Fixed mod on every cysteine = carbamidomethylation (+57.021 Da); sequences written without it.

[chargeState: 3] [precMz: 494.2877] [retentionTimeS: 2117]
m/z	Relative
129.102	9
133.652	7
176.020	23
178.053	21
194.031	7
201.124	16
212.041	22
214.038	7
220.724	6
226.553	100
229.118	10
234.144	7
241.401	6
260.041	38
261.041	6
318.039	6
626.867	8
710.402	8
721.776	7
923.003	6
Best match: VEVSGVRPNPVLSK (about even)
Peak annotations: 234.144 = y(2) | 626.867 = y(12)++ | 229.118 = b(2) | 129.102 = y(1)-H2O | 201.124 = a(2)

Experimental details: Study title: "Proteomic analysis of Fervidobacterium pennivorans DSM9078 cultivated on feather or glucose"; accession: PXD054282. The origin of the sample is Fervidobacterium pennivorans DSM 9078. Experimental condition: strain: DSM 9078; genome: CP003260. Digestion enzyme: trypsin. The experiment used Orbitrap Exploris 480 as its mass spectrometer.